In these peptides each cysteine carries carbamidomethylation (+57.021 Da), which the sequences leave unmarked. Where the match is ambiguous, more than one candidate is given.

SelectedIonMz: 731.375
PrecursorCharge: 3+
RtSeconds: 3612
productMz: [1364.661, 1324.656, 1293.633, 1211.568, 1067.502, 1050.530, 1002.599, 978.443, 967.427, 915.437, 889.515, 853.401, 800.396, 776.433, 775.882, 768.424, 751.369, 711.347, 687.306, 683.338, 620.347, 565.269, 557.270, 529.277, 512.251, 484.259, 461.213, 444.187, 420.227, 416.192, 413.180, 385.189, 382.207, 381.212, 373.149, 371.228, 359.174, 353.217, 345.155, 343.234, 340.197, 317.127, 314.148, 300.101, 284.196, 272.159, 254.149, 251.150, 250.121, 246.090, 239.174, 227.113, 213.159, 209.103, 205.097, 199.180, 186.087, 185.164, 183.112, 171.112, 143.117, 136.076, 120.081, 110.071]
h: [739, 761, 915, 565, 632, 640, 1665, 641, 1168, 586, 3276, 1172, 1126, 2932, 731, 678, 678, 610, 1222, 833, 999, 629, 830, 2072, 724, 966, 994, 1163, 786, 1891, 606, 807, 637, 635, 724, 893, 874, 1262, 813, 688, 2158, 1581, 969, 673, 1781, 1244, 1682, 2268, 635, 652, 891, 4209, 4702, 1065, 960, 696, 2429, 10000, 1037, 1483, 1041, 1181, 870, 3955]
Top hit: LVANMLSVAGADHIITMDLHA, 0.99
Elemental formula: C95H158N26O29S2 | Monoisotopic mass: 2191.1129 Da | Neutral mass: 2191.103 Da | Residues the ladder does not order: L1-V2, N4-M5, S7-V8, G10-D12, H13-I14, T16-D18, H20-A21
Explained peaks: y2 227.11, y3 340.20, y6 687.31, y7 800.40, y9 1050.53, y12 1293.63, y13 1364.66, y15(2+) 775.88, b2 213.16, b3 284.20, b5 529.28, y2-18 209.10, b4-17 381.21, b5-17 512.25, a2 185.16, int(VA-28) 143.12, int(VA) 171.11, int(AN) 186.09, int(NM) 246.09, int(HI) 251.15, int(ANM) 317.13, int(NML) 359.17, int(LSVA) 371.23, int(VANM) 416.19, immonium H 110.07

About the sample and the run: In terms of species, the sample is from Homo sapiens. Tandem mass spectra were obtained by HCD.